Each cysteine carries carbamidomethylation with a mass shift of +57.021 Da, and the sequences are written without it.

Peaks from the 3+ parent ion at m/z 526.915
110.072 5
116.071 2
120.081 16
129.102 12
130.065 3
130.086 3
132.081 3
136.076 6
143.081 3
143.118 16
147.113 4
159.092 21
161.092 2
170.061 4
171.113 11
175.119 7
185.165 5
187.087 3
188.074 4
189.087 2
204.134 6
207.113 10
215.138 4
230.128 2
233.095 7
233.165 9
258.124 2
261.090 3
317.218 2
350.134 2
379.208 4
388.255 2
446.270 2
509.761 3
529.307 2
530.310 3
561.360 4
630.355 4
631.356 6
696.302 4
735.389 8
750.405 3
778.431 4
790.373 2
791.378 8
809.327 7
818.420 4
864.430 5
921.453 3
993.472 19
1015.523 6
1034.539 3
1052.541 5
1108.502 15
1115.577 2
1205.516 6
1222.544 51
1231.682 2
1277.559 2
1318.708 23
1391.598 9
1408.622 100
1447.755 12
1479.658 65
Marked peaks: 175.119 is y1 +R, 379.208 is y3 +GF, 735.389 is y6 +ARE, 864.430 is y7 +E, 993.472 is y8 +E, 1108.502 is y9 +D, 1222.544 is y10 +N, 1408.622 is y11 +W, 1479.658 is y12 +A, 171.113 is b2 +VA, 1205.516 is y10-NH3, 1391.598 is y11-NH3, 696.302 is y11-NH3++, 143.118 is a2, 230.128 is internal AW-CO, 258.124 is internal AW, 120.081 is imm(F), 159.092 is imm(W)
Best hit: VAWNDEEAREGFR [0.99]
Chemical formula: C68H99N21O23
Calculated monoisotopic mass: 1577.7223 Da
Cleavages seen: 9 of 12
From protein: Propionyl-CoA carboxylase alpha chain, mitochondrial (NEMVEDRAFT_v1g171935, A7SLP5)
Location: 206-218
Organism: Nematostella vectensis
Precursor neutral mass: 1577.723 Da

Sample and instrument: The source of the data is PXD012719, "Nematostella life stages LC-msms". The sample was sourced from Nematostella vectensis. The proteins were cleaved with trypsin. These spectra were measured on Q Exactive. Fragment m/z values are singly charged equivalents where a charge could be assigned, and as recorded otherwise.